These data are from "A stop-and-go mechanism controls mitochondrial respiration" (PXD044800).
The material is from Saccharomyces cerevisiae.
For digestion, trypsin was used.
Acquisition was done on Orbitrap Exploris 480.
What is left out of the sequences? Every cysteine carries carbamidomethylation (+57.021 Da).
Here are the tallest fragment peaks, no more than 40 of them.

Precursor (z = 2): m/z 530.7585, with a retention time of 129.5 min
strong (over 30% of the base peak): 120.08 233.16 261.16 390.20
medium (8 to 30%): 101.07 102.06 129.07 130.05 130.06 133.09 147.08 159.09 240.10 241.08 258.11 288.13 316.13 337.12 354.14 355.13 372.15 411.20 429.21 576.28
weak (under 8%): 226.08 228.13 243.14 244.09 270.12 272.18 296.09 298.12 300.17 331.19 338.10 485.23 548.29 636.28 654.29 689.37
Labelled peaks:
  147.08 y1
  258.11 y2
  372.15 y3
  485.23 y4
  261.16 b2
  390.20 b3
  576.28 b4
  689.37 b5
  129.07 y1-H2O
  130.05 y1-NH3
  240.10 y2-H2O
  241.08 y2-NH3
  354.14 y3-H2O
  355.13 y3-NH3
  654.29 y5-NH3
  233.16 a2
  548.29 a4
  226.08 internal-NE[Dehydrated]
  228.13 internal-LN
  243.14 internal-LE
  272.18 internal-WL-CO
  288.13 internal-EW-CO
  298.12 internal-EW-H2O
  300.17 internal-WL
  316.13 internal-EW
  411.20 internal-LEW-H2O
  429.21 internal-LEW
  101.07 imm(Q)
  102.06 imm(E)
  120.08 imm(F)
  159.09 imm(W)
What it could be:
- FLEWLNE[Dehydrated]Q	90%
Modified residues: dehydration on E7
Calculated monoisotopic mass: 1059.5025 Da
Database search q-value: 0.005
Source protein: Cytochrome c oxidase subunit 2 (COX2, P00410)
Organism: Saccharomyces cerevisiae
Neutral mass: 1059.502 Da
Order not shown by the fragments: F1-L2